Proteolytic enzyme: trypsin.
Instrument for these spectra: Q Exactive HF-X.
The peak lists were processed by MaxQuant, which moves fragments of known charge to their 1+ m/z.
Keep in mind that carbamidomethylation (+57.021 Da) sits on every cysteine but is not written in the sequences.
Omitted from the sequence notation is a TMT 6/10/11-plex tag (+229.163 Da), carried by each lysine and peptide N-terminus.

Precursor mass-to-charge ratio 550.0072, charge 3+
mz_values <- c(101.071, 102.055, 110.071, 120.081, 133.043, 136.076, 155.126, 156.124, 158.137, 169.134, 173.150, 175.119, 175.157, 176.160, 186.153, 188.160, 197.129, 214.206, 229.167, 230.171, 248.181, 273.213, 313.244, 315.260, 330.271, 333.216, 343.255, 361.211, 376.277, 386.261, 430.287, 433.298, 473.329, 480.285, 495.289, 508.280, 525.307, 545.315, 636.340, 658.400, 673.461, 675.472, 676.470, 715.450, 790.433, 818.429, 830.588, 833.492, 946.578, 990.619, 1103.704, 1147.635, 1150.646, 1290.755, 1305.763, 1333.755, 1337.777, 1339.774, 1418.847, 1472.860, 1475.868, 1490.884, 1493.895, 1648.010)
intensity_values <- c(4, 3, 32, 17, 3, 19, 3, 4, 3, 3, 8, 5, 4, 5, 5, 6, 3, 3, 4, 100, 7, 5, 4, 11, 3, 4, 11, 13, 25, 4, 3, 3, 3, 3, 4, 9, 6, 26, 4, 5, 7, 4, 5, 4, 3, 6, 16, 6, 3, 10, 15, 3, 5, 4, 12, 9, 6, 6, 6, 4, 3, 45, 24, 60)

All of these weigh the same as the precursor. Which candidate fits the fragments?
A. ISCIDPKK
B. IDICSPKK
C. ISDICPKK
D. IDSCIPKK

ISDICPKK, candidate C.

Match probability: 0.99
Ion assignments: 376.277 y1 | 830.588 y3 | 990.619 y4 | 1103.704 y5 | 1305.763 y7 | 343.255 b1 | 430.287 b2 | 545.315 b3 | 658.400 b4 | 818.429 b5 | 315.260 a1 | 790.433 a5 | 1648.010 precursor | 133.043 imm C(cam) | 230.171 tag ion